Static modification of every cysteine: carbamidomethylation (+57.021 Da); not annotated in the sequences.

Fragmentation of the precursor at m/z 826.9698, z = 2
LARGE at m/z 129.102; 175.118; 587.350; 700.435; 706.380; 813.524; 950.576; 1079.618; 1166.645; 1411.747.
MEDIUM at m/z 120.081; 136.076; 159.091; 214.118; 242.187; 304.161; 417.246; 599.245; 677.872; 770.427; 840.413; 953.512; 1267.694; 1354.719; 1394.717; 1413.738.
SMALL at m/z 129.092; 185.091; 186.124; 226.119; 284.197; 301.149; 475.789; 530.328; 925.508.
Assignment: LKGSTSEHLIGLLER, firm
Modified residues: none | Chemical formula: C72H125N21O23 | Mass error: -0.4 ppm | Matched intensity: 76% | Protein: Small ribosomal subunit protein uS4 (rpsD, A0A1I7N388) | Residues: 80-94 | Precursor neutral mass: 1651.925 Da
Marked peaks: 175.118 y1+; 186.124 internal KG; 242.187 b2+; 284.197 internal LIG; 304.161 y2+; 417.246 y3+; 475.789 y8++; 530.328 y4+; 587.350 y5+; 677.872 y12++; 700.435 y6+; 706.380 y13++; 770.427 y14++; 813.524 y7+; 840.413 b8+; 925.508 a9+; 950.576 y8+; 953.512 b9+; 1079.618 y9+; 1166.645 y10+; 1267.694 y11+; 1354.719 y12+; 1394.717 y13-NH3+; 1411.747 y13+

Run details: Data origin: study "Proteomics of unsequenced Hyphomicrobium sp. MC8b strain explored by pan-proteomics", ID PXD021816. Taxonomy: Hyphomicrobium sp. MC8b. Experimental condition: strain: MC8b; material: cells; medium: mineral minimal medium; time: exponential phase; genome: PRJEB40967. The peptides result from digestion with trypsin. What were the spectra measured on? Q Exactive HF.